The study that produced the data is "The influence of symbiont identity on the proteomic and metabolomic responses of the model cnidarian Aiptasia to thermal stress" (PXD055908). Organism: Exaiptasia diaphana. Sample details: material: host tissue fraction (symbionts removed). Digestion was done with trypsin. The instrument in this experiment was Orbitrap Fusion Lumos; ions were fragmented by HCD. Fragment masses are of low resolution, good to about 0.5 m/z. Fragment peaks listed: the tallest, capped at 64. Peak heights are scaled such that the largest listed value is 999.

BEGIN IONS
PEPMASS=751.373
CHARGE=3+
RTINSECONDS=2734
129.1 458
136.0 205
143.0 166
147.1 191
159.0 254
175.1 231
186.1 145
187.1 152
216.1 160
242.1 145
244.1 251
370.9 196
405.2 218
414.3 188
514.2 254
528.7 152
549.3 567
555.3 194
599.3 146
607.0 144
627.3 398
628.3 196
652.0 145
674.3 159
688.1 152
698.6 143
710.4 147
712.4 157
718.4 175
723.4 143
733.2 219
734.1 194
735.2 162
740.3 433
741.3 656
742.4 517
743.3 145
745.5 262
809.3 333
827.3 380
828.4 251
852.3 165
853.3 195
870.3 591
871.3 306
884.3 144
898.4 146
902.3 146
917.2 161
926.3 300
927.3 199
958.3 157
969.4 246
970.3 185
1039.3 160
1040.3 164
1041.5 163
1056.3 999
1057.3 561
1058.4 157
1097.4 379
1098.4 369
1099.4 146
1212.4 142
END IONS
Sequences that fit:
1. RGD(cam)QLLSVNGVSVEGENHER 35%
2. (cam)-RGDQLLSVNGVSVEGENHER 30%
Localization is not certain.
Measured neutral mass: 2251.097 Da
Fragment assignments (first sequence):
- 129.1: a1+
- 175.1: y1+
- 186.1: a2+
- 370.9: b6++
- 414.3: b7++
- 514.2: b4+
- 528.7: y9++
- 549.3: b10++
- 555.3: y4+
- 599.3: b11++ or a5+
- 607.0: y11++
- 627.3: b5+
- 628.3: b5+ 13C
- 712.4: a6+
- 740.3: b6+
- 741.3: y6+
- 745.5: prec-H2O+++
- 809.3: b7-H2O+
- 827.3: b7+
- 828.4: b7+ 13C
- 852.3: y7-H2O+
- 853.3: y7-NH3+
- 870.3: y7+
- 871.3: y7+ 13C
- 926.3: b8+
- 927.3: b8+ 13C
- 969.4: y8+
- 970.3: y8+ 13C
- 1056.3: y9+
- 1057.3: y9+ 13C
- 1097.4: b10+
- 1212.4: y11+